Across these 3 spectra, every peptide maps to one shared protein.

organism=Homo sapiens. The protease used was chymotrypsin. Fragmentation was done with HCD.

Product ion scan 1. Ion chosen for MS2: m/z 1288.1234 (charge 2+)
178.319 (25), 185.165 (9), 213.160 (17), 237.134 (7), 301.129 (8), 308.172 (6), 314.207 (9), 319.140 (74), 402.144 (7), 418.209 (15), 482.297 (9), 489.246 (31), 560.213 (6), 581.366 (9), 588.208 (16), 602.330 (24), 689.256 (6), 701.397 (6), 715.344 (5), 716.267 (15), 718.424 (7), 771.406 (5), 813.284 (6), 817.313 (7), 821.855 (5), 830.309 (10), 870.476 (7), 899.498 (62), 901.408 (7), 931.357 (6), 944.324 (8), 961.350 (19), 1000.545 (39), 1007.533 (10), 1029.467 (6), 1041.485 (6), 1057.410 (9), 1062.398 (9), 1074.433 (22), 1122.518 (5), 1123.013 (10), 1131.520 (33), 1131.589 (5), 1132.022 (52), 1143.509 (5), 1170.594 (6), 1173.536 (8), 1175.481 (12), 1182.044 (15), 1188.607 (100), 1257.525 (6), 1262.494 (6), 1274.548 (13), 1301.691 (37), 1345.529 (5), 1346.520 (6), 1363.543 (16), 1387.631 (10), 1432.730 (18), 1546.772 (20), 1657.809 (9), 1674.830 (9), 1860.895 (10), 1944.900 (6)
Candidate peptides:
#1 IVTPSGC[Carbamidomethyl]GEQNMIGMTPTVIAVHY (prob. 99%)
Assigned peaks: 1188.607 (y11), 319.140 (y2), 899.498 (y8), 1132.022 (y21^2 M+1), 1000.545 (y9), 1301.691 (y12), 1131.520 (y21^2), 489.246 (y4), 602.330 (y5), 1546.772 (y14), 1432.730 (y13), 213.160 (b2), 588.208 (internal PSGC[Carbamidomethyl]GE), 418.209 (y3), 1182.044 (y22^2), 1274.548 (b12), 1123.013 (y21-NH3^2), 1387.631 (b13), 1860.895 (y17), 314.207 (b3), 185.165 (a2), 1657.809 (y15-NH3), 581.366 (internal PTVIAV), 1674.830 (y15), 482.297 (internal PTVIA), 1173.536 (y22-NH3^2), 301.129 (y2-H2O), 237.134 (internal VH), 901.408 (b9), 402.144 (internal PSGC[Carbamidomethyl]), 308.172 (internal AVH), 701.397 (y6), 1170.594 (y11-H2O), 1029.467 (b10), 1257.525 (b12-NH3), 715.344 (b7), 1143.509 (b11), 1122.518 (y21-H2O^2), 1131.589 (y10)

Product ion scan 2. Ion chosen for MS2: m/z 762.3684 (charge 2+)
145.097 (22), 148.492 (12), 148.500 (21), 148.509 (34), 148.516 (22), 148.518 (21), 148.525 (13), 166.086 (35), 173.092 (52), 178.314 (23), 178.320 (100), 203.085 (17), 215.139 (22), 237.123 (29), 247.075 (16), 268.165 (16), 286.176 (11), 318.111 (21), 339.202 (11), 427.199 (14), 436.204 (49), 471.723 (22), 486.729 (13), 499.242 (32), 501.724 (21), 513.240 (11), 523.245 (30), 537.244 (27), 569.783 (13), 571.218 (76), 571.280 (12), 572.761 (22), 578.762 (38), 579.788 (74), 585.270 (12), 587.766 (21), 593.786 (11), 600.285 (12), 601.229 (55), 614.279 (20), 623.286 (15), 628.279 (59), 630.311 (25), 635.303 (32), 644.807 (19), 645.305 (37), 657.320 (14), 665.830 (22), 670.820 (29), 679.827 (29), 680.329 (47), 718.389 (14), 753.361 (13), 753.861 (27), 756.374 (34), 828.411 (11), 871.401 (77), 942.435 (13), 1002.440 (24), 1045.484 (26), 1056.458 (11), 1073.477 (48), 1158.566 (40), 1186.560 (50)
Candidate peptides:
#1 RNNNEKDMALTAF (prob. 99%)
Assigned peaks: 871.401 (b7), 628.279 (b5), 1186.560 (b10), 436.204 (b7^2), 1073.477 (b9), 680.329 (b12^2 M+1), 1158.566 (a10), 166.086 (y1), 756.374 (b6), 635.303 (b11-H2O^2), 499.242 (b4), 670.820 (b12-H2O^2), 237.123 (y2), 679.827 (b12^2), 537.244 (b9^2), 753.861 (precursor-NH3^2), 1045.484 (a9), 1002.440 (b8), 501.724 (b8^2), 318.111 (internal DMA), 268.165 (internal ALT-H2O), 427.199 (b7-H2O^2), 753.361 (precursor-H2O^2), 585.270 (b10-NH3^2), 600.285 (a5), 286.176 (internal ALT), 1056.458 (b9-NH3), 593.786 (b10^2)

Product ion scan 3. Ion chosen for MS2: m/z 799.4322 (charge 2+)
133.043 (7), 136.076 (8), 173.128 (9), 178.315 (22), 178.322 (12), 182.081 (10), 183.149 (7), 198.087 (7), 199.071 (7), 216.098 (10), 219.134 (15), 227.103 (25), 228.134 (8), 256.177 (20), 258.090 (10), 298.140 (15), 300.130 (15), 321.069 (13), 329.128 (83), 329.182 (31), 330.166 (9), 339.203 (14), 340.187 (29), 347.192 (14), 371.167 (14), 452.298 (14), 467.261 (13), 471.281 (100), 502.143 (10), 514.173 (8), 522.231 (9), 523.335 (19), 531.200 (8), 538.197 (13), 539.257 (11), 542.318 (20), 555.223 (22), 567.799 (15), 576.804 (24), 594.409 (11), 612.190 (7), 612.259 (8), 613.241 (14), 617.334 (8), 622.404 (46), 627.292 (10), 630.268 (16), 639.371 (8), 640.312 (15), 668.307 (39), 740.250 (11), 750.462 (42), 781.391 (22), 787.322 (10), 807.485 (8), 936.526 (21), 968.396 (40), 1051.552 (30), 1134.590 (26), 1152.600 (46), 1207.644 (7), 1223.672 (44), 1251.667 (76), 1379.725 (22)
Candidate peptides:
#1 RVPVAVQGEDTVQSL (prob. 99%)
Assigned peaks: 1251.667 (b12), 1152.600 (b11), 622.404 (b6), 1223.672 (a12), 750.462 (b7), 329.182 (y3-H2O), 1051.552 (b10), 1134.590 (b11-H2O), 576.804 (b11^2), 1379.725 (b13), 936.526 (b9), 256.177 (b2), 523.335 (b5), 567.799 (b11-H2O^2), 219.134 (y2), 452.298 (b4), 347.192 (y3), 594.409 (a6), 330.166 (y3-NH3), 807.485 (b8), 617.334 (b12-H2O^2)

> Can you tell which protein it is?
Complement C3 (C3, P01024).